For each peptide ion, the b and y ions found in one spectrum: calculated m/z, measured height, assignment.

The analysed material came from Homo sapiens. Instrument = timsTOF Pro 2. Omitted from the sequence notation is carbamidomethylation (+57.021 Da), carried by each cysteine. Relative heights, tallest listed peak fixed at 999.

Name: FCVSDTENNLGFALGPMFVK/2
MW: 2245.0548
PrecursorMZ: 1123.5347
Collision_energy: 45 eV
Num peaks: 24
308.106 567 b2
393.250 375 y3
407.175 319 b3
494.207 244 b4
524.290 197 y4
609.234 277 b5
621.343 352 y5
678.364 999 y6
710.281 108 b6
791.448 305 y7
839.324 66 b7
862.486 474 y8
953.367 206 b8
1009.554 277 y9
1066.575 361 y10
1067.410 52 b9
1179.659 52 y11
1180.494 281 b10
1293.702 174 y12
1407.745 272 y13
1536.788 47 y14
1568.705 56 b14
1625.726 145 b15
1637.836 127 y15

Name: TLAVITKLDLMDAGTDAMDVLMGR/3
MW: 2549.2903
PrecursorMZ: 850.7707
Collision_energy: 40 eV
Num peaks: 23
215.139 736 b2
286.176 289 b3
363.181 579 y3
385.245 289 b4
476.265 315 y4
534.837 131 b10^2+
575.333 302 y5
657.871 473 b12^2+
690.360 539 y6
821.401 329 y7
855.878 868 y16^2+
892.438 394 y8
955.582 315 b9
976.468 131 y18^2+
1007.465 315 y9
1026.992 605 y19^2+
1068.666 802 b10
1083.534 171 y20^2+
1108.513 184 y10
1133.068 999 y21^2+
1165.534 670 y11
1314.734 145 b12
1482.639 368 y14

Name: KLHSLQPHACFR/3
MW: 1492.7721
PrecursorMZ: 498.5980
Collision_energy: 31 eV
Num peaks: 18
242.186 35 b2
290.184 116 b5^2+
322.187 66 y2
345.661 371 y5^2+
379.245 104 b3
394.187 195 y6^2+
458.216 207 y7^2+
482.218 107 y3
553.255 999 y4
558.274 176 y9^2+
579.361 38 b5
626.804 135 y10^2+
690.314 31 y5
707.420 31 b6
787.367 587 y6
915.425 185 y7
1028.509 91 y8
1115.542 179 y9

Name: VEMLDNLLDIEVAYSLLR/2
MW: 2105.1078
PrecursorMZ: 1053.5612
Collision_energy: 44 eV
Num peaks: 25
229.118 342 b2
288.203 394 y2
360.159 874 b3
401.287 473 y3
473.243 434 b4
488.319 414 y4
588.270 447 b5
651.382 999 y5
702.313 414 b6
722.420 559 y6
815.397 572 b7
821.488 473 y7
928.481 283 b8
950.531 861 y8
1043.508 145 b9
1063.615 355 y9
1156.592 355 b10
1178.642 552 y10
1285.634 177 b11
1291.726 532 y11
1384.703 263 b12
1404.810 309 y12
1455.740 270 b13
1518.853 217 y13
1633.880 223 y14

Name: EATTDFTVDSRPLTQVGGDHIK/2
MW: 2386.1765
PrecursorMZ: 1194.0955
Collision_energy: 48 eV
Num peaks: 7
397.256 229 y3
518.209 749 b5
665.278 520 b6
954.500 999 y9
980.421 562 b9
1433.691 312 b13
1522.797 853 y14

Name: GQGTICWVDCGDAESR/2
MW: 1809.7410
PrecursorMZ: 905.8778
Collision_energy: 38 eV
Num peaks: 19
262.151 477 y2
344.156 647 b4
391.194 114 y3
457.241 500 b5
462.231 738 y4
577.258 114 y5
617.271 170 b6
634.279 500 y6
794.310 272 y7
803.350 125 b7
902.419 999 b8
909.337 693 y8
1008.405 125 y9
1194.484 227 y10
1349.525 250 b12
1354.515 749 y11
1467.599 272 y12
1568.647 125 y13
1625.668 500 y14

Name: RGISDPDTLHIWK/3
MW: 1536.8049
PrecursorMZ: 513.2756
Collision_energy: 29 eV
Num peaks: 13
327.214 470 b3
333.192 674 y2
399.237 879 y6^2+
446.276 891 y3
505.277 289 y8^2+
529.273 999 b5
546.775 927 b10^2+
583.335 493 y4
626.326 313 b6
741.353 421 b7
842.400 409 b8
912.494 361 y7
955.484 614 b9

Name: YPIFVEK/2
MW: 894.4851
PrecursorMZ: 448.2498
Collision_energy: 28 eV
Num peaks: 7
261.123 105 b2
276.155 70 y2
375.224 282 y3
522.292 999 y4
620.344 115 b5
635.376 200 y5
732.429 237 y6

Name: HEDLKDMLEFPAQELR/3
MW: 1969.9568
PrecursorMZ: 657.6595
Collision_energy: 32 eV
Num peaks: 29
288.203 256 y2
357.201 67 y6^2+
369.674 299 b6^2+
382.136 134 b3
417.246 244 y3
430.735 695 y7^2+
435.195 469 b7^2+
491.737 329 b8^2+
495.220 268 b4
545.304 238 y4
551.798 140 y9^2+
556.258 341 b9^2+
616.341 402 y5
617.318 390 y10^2+
623.315 146 b5
629.792 256 b10^2+
678.319 207 b11^2+
713.394 999 y6
738.342 158 b6
852.935 213 y14^2+
860.462 165 y7
869.382 67 b7
917.456 134 y15^2+
982.466 67 b8
989.505 195 y8
1102.589 67 y9
1111.509 299 b9
1258.577 128 b10
1348.657 140 y11

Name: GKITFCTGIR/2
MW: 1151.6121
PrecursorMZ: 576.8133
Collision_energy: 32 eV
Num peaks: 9
299.208 372 b3
400.255 278 b4
446.272 333 y4
547.324 55 b5
606.303 522 y5
753.371 705 y6
854.419 999 y7
967.503 355 y8
978.508 55 b9

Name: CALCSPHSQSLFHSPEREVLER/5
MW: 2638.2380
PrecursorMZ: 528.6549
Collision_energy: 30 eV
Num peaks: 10
304.162 999 y2
345.159 813 b3
516.314 523 y4
557.796 790 y9^2+
564.732 349 b10^2+
626.326 581 y10^2+
645.357 256 y5
699.860 372 y11^2+
907.463 151 y15^2+
913.365 314 b8

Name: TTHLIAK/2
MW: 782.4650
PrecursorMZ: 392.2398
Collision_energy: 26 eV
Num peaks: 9
203.103 454 b2
218.150 666 y2
331.234 141 y3
340.162 999 b3
444.318 232 y4
453.246 202 b4
566.330 404 b5
581.377 757 y5
682.425 242 y6